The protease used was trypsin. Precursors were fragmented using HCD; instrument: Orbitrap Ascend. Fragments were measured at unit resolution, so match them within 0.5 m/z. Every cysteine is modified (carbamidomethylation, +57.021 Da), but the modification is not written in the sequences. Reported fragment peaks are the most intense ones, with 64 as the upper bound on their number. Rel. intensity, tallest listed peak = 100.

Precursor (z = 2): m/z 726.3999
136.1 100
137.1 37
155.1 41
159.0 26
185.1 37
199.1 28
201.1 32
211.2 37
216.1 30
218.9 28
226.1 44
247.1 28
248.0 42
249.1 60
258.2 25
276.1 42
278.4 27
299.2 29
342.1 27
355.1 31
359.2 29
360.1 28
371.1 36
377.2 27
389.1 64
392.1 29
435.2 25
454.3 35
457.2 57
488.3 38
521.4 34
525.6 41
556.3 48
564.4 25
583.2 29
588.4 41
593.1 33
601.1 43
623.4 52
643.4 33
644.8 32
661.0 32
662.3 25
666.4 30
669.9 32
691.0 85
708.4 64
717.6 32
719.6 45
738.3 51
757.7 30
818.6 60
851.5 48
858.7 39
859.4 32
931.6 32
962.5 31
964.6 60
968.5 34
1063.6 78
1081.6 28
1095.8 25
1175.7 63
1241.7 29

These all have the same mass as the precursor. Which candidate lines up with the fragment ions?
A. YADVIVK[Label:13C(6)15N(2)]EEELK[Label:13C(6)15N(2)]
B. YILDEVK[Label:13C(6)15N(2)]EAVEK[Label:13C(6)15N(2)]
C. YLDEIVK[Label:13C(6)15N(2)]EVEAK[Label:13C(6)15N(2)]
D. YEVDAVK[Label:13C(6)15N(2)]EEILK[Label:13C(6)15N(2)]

Option C. The b and y ion matches total 4 for A, 10 for B, 15 for C and 4 for D.

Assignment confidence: 99%
Marked peaks:
155.1	y1
226.1	y2
249.1	a2
355.1	y3
392.1	b3
435.2	b7^2+
454.3	y4
521.4	b4
583.2	y5
588.4	y10^2+
644.8	y11^2+
717.6	parent-H2O^2+
719.6	y6
818.6	y7
851.5	b7-H2O
931.6	y8
1175.7	y10